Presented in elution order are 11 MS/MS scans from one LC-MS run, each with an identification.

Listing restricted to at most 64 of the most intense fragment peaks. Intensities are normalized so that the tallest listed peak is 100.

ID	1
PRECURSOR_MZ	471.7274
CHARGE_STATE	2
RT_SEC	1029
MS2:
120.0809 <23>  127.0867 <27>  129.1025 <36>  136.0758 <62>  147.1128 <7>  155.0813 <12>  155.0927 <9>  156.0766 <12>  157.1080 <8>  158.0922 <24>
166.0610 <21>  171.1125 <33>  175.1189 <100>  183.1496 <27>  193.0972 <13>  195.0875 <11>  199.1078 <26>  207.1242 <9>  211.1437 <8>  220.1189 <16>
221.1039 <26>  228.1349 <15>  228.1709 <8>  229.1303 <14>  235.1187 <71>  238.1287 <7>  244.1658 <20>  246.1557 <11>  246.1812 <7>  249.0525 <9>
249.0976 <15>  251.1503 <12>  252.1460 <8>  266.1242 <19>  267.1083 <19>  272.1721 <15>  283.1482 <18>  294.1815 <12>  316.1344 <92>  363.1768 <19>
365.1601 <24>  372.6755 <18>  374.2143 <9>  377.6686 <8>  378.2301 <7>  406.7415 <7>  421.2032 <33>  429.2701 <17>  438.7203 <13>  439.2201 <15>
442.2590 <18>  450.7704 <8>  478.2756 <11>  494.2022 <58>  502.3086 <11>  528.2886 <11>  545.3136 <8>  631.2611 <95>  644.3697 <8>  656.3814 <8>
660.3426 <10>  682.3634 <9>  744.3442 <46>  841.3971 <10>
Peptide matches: {"TPLHESCR": "very likely"}
Protein: Non-specific protein-tyrosine kinase (PTSG_10626, F2URW6)
Peaks accounted for: 175.1189 is y1 | 631.2611 is y5 | 316.1344 is y5++ | 494.2022 is y4 | 744.3442 is y6 | 171.1125 is a2 | 421.2032 is y7++ | 183.1496 is int(PL-CO) | 199.1078 is b2 | 365.1601 is y3 | 158.0922 is y1-NH3 | 267.1083 is int(HE) | 372.6755 is y6++ | 249.0976 is int(HE-H2O) | 251.1503 is int(LH) | 294.1815 is b3-H2O | 841.3971 is y7 | 211.1437 is int(PL) | 157.1080 is y1-H2O

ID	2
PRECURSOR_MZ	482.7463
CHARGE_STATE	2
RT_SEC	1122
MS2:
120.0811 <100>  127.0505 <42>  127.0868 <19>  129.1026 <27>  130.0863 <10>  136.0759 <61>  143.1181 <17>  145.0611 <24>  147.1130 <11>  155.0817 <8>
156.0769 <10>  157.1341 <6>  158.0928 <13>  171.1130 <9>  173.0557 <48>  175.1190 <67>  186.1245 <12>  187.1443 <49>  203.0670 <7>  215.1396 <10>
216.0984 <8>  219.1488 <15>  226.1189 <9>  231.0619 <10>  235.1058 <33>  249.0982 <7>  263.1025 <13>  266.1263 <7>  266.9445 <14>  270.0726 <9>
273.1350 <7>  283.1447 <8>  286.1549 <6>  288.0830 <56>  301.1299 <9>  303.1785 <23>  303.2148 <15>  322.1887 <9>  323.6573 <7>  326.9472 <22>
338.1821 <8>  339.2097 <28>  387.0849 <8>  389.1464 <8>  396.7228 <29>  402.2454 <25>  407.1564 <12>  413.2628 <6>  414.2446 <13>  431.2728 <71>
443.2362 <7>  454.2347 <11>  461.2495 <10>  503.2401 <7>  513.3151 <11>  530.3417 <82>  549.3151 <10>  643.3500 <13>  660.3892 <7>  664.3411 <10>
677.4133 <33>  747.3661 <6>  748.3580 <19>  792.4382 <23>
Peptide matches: {"GDDFVQRK": "near certain"}
PTMs: none
Monoisotopic mass: 963.4774 Da
Precursor mass error: +0.7 ppm
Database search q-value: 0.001
Protein: EF-hand domain-containing protein (PTSG_00964, F2TY02)
Peaks accounted for: 120.0811 is imm. F | 530.3417 is y4 | 431.2728 is y3 | 288.0830 is b3 | 173.0557 is b2 | 677.4133 is y5 | 235.1058 is int(DF-CO) | 396.7228 is y6++ | 339.2097 is y5++ | 129.1026 is y1-H2O | 145.0611 is a2 | 792.4382 is y6 | 303.2148 is y2 | 263.1025 is int(DF) | 414.2446 is y3-NH3 | 147.1130 is y1 | 513.3151 is y4-NH3 | 454.2347 is y7++ | 231.0619 is int(DD) | 130.0863 is y1-NH3 | 270.0726 is b3-H2O | 660.3892 is y5-NH3 | 203.0670 is int(DD-CO) | 413.2628 is y3-H2O

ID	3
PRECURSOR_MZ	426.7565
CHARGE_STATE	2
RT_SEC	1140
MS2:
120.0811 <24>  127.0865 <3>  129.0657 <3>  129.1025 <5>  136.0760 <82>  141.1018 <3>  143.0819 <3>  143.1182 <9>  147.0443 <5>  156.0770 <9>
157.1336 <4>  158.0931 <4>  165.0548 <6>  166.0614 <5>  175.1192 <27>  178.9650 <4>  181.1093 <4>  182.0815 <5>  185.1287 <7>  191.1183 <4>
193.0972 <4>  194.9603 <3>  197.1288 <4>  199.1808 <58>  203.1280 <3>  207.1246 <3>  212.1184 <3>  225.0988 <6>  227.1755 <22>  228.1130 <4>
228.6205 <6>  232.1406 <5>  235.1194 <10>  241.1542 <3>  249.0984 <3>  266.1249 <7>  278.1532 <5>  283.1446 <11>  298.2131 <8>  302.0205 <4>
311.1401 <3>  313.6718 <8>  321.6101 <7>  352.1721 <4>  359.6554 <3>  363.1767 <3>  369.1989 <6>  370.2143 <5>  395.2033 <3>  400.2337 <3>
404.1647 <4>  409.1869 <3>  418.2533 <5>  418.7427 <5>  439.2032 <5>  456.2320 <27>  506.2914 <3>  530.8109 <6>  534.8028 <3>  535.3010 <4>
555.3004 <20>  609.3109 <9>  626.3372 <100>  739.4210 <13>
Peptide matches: {"IIAVSHGR": "near certain"}
PTMs: none
Monoisotopic mass: 851.4977 Da
Precursor mass error: +0.8 ppm
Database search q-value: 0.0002
Protein: Uncharacterized protein (PTSG_05554, F2UBJ3)
Peaks accounted for: 626.3372 is y6 | 199.1808 is a2 | 456.2320 is y4 | 175.1192 is y1 | 227.1755 is b2 | 555.3004 is y5 | 739.4210 is y7 | 609.3109 is y6-NH3 | 313.6718 is y6++ | 298.2131 is b3 | 185.1287 is int(IA) | 369.1989 is y3 | 225.0988 is int(SH) | 228.6205 is y4++ | 370.2143 is y7++ | 439.2032 is y4-NH3 | 232.1406 is y2 | 278.1532 is y5++ | 158.0931 is y1-NH3 | 157.1336 is int(IA-CO) | 352.1721 is y3-NH3 | 395.2033 is int(AVSH)

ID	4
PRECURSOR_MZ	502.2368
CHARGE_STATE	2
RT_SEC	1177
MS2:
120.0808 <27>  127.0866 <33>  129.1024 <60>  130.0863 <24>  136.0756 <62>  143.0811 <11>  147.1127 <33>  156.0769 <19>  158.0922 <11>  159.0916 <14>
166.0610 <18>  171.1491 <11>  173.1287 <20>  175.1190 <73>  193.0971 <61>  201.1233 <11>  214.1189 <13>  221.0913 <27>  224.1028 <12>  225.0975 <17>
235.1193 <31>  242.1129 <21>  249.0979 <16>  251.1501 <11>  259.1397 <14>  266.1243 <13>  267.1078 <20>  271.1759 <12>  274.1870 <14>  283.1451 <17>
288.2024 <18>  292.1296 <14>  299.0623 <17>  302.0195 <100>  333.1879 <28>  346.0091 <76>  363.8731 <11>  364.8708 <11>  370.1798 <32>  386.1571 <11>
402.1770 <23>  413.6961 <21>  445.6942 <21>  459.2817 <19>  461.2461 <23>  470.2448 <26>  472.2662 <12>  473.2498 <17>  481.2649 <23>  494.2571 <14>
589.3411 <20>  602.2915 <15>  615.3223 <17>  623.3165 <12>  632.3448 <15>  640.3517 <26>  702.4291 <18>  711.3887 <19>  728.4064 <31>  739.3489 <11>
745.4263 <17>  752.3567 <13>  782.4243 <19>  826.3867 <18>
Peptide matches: {"LSHEM(ox)GWK": "very likely"}
PTMs: oxidation on M5
Monoisotopic mass: 1002.4593 Da
Precursor mass error: -0.3 ppm
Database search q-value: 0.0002
Protein: Ribosomal protein L13Ae (PTSG_08719, F2UKH5)
Peaks accounted for: 129.1024 is y1-H2O | 147.1127 is y1 | 370.1798 is y6-CH4SO++ | 333.1879 is y2 | 130.0863 is y1-NH3 | 402.1770 is y6++ | 445.6942 is y7++ | 413.6961 is y7-CH4SO++ | 173.1287 is a2 | 826.3867 is y7-CH4SO | 473.2498 is y4-CH4SO | 602.2915 is y5-CH4SO | 159.0916 is imm. W | 739.3489 is y6-CH4SO | 201.1233 is b2

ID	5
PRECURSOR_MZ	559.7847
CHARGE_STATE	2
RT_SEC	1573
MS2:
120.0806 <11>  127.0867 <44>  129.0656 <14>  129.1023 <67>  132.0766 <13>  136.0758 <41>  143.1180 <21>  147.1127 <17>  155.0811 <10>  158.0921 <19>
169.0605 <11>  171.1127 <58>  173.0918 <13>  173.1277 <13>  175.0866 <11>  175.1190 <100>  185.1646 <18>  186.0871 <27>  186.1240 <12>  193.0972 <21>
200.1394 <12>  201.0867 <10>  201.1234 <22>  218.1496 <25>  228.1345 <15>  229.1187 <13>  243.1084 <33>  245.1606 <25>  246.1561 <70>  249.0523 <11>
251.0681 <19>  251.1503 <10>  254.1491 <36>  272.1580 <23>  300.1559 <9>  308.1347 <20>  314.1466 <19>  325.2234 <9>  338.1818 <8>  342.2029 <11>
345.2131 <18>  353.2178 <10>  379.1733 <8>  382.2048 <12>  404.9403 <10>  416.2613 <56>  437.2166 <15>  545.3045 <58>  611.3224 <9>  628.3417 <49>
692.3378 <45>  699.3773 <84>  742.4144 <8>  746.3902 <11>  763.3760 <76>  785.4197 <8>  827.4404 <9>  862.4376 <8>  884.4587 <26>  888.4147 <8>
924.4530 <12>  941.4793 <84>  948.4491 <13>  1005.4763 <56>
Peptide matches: {"IGGQAM(ox)EGIAR": "near certain"}
PTMs: oxidation on M6
Monoisotopic mass: 1117.5550 Da
Precursor mass error: -0.1 ppm
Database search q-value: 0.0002
Protein: ATP synthase subunit c (atpE, A0A918PWC3)
Peaks accounted for: 175.1190 is y1 | 941.4793 is y10-CH4SO | 699.3773 is y7-CH4SO | 763.3760 is y7 | 246.1561 is y2 | 545.3045 is y5 | 171.1127 is b2 | 1005.4763 is y10 | 416.2613 is y4 | 628.3417 is y6-CH4SO | 692.3378 is y6 | 243.1084 is int(GGQ) | 884.4587 is y9-CH4SO | 143.1180 is a2 | 158.0921 is y1-NH3 | 314.1466 is int(GGQA) | 228.1345 is b3 | 437.2166 is y8-H2O++ | 948.4491 is y9 | 200.1394 is a3 | 300.1559 is int(EGI) | 827.4404 is y8-CH4SO | 338.1818 is b4-H2O

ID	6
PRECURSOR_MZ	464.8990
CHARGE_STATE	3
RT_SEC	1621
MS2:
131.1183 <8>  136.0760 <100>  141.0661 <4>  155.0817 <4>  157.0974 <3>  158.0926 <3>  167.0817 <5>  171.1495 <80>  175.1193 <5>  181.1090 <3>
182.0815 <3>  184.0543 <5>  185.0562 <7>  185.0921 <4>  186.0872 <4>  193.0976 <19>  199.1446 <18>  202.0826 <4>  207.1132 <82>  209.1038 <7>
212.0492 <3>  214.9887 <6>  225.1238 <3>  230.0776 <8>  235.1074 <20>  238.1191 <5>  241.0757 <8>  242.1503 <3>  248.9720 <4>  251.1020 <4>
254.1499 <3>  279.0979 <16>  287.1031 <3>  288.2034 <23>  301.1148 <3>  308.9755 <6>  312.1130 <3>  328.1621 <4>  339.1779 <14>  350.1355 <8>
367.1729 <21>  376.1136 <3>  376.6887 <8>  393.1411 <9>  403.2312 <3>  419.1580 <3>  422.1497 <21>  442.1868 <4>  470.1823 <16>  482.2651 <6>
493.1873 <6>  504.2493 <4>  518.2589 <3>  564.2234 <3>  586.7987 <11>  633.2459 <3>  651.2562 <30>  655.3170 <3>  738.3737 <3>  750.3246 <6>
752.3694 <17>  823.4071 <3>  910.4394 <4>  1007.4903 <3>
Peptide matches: {"IQGSPSAPHDDLR": "very likely"}
PTMs: none
Monoisotopic mass: 1391.6793 Da
Precursor mass error: -3.0 ppm
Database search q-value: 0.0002
Protein: non-specific protein-tyrosine kinase (PTSG_04679, F2U842)
Peaks accounted for: 288.2034 is y2 | 752.3694 is y6 | 376.6887 is y6++ | 175.1193 is y1 | 328.1621 is y5++ | 910.4394 is y8 | 504.2493 is y9++ | 738.3737 is b8 | 655.3170 is y5 | 823.4071 is y7 | 518.2589 is y4 | 242.1503 is b2 | 1007.4903 is y9 | 158.0926 is y1-NH3 | 403.2312 is y3 | 225.1238 is b2-NH3

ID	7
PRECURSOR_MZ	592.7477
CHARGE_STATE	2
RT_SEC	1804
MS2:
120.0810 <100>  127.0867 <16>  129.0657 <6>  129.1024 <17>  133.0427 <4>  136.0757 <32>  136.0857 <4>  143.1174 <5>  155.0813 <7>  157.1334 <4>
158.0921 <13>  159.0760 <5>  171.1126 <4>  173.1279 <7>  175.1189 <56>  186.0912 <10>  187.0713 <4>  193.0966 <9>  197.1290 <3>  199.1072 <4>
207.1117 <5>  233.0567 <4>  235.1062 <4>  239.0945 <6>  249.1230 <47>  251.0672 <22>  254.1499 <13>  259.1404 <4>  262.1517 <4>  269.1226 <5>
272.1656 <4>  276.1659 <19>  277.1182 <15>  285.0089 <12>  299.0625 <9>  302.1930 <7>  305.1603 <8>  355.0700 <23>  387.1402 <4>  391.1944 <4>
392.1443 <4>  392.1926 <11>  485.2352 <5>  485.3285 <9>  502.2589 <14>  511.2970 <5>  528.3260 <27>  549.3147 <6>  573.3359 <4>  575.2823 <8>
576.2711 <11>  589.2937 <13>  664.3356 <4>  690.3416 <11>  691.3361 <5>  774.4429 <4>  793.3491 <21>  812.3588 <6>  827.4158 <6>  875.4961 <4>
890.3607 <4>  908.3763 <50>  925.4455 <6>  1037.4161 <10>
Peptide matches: {"FEDCTSPETR": "very likely"}
Protein: RNA helicase (PTSG_02848, F2U3I0)
Peaks accounted for: 120.0810 is imm. F | 175.1189 is y1 | 908.3763 is y8 | 249.1230 is a2 | 793.3491 is y7 | 276.1659 is y2 | 277.1182 is b2 | 502.2589 is y4 | 589.2937 is y5 | 158.0921 is y1-NH3 | 690.3416 is y6 | 1037.4161 is y9 | 485.2352 is y4-NH3 | 392.1443 is b3 | 890.3607 is y8-H2O | 259.1404 is y2-NH3

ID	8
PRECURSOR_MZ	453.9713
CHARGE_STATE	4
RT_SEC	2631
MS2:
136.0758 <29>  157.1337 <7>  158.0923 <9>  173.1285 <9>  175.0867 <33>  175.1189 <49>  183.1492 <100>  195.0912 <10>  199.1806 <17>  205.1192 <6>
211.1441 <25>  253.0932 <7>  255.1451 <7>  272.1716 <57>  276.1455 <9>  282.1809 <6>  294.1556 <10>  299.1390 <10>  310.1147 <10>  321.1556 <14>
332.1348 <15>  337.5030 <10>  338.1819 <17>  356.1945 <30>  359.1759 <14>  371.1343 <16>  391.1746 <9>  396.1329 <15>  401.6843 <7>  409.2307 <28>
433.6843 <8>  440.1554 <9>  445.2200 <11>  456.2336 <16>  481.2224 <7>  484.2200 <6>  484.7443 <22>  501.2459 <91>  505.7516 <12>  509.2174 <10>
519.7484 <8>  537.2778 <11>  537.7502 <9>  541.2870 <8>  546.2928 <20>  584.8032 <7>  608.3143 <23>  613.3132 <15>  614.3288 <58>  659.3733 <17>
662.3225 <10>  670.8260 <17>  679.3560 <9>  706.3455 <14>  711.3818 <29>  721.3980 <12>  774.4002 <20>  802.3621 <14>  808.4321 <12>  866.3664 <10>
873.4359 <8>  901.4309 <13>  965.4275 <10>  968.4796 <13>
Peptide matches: {"(pyro)-QM(ox)HLYHGVHPLYYR": "near certain"}
PTMs: cyclisation to pyroglutamate on the N-terminus and oxidation on M2
Monoisotopic mass: 1811.8566 Da
Precursor mass error: -0.3 ppm
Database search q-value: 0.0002
Protein: Pyruvate kinase (PTSG_00497, F2TWM6)
Peaks accounted for: 501.2459 is y3 | 614.3288 is y4 | 175.1189 is y1 | 356.1945 is y5++ | 711.3818 is y5 | 136.0758 is imm. Y | 338.1819 is y2 | 396.1329 is b3 | 332.1348 is b3-CH4SO | 802.3621 is b7-CH4SO | 321.1556 is y2-NH3 | 901.4309 is b8-CH4SO | 445.2200 is b4-CH4SO | 866.3664 is b7 | 294.1556 is int(HGV) | 509.2174 is b4 | 965.4275 is b8 | 158.0923 is y1-NH3 | 433.6843 is b7++ | 481.2224 is a4 | 484.2200 is y3-NH3

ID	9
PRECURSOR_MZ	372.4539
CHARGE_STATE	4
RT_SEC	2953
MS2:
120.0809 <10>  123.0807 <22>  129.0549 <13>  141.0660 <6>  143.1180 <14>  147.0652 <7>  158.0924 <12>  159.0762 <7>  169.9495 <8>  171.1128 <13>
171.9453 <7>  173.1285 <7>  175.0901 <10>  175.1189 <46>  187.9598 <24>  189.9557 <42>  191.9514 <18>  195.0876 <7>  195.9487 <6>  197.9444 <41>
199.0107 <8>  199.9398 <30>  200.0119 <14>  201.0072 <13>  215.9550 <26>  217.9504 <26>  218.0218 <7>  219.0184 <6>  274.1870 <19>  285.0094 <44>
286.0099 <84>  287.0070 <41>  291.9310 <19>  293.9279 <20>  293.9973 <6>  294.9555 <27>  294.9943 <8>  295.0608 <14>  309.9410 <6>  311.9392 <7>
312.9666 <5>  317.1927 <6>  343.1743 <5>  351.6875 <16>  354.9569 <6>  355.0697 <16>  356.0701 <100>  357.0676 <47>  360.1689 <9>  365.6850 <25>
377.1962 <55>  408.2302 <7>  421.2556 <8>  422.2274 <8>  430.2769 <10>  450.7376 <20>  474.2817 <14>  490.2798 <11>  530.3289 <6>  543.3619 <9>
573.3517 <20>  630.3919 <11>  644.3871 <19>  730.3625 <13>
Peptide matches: {"GEGHIVHLGPLCVR": "very likely"}
Protein: phosphoenolpyruvate carboxykinase (ATP) (PTSG_03233, F2U4L5)
Peaks accounted for: 377.1962 is y3 | 175.1189 is y1 | 365.6850 is b7++ | 450.7376 is b9++ | 274.1870 is y2 | 730.3625 is b7 | 158.0924 is y1-NH3 | 490.2798 is y4 | 360.1689 is y3-NH3 | 422.2274 is b8++ | 159.0762 is a2

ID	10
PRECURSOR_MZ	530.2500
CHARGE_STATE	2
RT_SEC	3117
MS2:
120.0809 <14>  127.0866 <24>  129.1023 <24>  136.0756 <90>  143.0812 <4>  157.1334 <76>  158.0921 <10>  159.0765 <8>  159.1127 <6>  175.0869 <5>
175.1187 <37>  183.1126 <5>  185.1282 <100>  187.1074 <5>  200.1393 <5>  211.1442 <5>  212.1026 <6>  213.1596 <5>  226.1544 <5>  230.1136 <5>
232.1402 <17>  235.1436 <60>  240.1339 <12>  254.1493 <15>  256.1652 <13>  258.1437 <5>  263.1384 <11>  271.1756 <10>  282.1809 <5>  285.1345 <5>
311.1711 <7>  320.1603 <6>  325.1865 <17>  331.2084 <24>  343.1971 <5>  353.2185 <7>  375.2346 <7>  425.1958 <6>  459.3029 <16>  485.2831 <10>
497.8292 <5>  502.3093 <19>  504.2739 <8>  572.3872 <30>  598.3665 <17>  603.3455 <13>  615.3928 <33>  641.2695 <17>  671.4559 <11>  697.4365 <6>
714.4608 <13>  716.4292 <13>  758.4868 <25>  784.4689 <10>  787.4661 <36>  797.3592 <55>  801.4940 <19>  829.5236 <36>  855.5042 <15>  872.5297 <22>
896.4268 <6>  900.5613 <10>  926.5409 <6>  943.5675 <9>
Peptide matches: {"YVGVSECFR": "very likely"}
Protein: serine--tRNA ligase (PTSG_07277, F2UIY8)
Peaks accounted for: 136.0756 is imm. Y | 235.1436 is a2 | 797.3592 is y7 | 175.1187 is y1 | 641.2695 is y5 | 120.0809 is imm. F | 256.1652 is int(VGV) | 263.1384 is b2 | 158.0921 is y1-NH3 | 896.4268 is y8 | 320.1603 is b3 | 425.1958 is y3 | 343.1971 is int(VGVS)

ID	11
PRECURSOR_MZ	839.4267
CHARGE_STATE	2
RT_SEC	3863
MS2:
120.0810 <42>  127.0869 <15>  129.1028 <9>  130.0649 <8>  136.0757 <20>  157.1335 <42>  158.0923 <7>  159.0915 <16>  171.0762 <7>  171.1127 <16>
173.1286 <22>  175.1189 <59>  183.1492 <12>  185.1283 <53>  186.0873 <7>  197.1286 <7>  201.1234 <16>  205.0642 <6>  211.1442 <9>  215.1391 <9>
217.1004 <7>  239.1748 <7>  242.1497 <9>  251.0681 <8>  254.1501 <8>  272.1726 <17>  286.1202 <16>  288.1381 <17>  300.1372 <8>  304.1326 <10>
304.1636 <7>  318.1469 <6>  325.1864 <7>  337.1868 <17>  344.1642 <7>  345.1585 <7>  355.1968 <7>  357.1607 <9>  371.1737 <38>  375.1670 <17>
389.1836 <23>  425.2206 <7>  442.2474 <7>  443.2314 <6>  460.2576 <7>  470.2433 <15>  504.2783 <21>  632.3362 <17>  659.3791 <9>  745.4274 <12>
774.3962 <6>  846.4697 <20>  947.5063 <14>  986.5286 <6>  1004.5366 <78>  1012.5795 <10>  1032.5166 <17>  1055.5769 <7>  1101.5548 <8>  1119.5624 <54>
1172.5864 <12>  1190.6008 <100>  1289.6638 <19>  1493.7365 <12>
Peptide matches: {"ALCTVADGTTLQSLER": "very likely"}
Protein: Coatomer subunit gamma (PTSG_11077, F2US27)
Peaks accounted for: 1190.6008 is y11 | 1004.5366 is y9 | 175.1189 is y1 | 1119.5624 is y10 | 185.1283 is b2 | 157.1335 is a2 | 371.1737 is b4-H2O | 389.1836 is b4 | 173.1286 is int(TV-CO) | 504.2783 is y4 | 846.4697 is y7 | 1289.6638 is y12 | 288.1381 is b3 | 375.1670 is int(CTVA) | 632.3362 is y5 | 171.1127 is int(VA) | 201.1234 is int(TV) | 286.1202 is int(CTV-H2O) | 470.2433 is b5-H2O | 947.5063 is y8 | 1493.7365 is y14 | 1172.5864 is y11-H2O | 745.4274 is y6 | 304.1326 is int(CTV) | 242.1497 is int(LQ) | 215.1391 is int(TL) | 1101.5548 is y10-H2O | 300.1372 is int(LCT-H2O) | 197.1286 is int(TL-H2O) | 304.1636 is y2 | 158.0923 is y1-NH3 | 217.1004 is int(LC) | 318.1469 is int(LCT) | 986.5286 is y9-H2O | 205.0642 is int(CT)

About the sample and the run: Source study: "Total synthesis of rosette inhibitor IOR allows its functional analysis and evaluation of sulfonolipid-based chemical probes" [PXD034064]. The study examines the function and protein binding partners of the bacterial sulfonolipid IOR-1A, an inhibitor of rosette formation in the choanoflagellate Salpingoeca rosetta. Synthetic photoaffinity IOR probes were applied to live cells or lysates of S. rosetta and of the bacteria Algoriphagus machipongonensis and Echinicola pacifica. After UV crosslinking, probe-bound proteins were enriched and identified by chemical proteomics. Digestion: trypsin.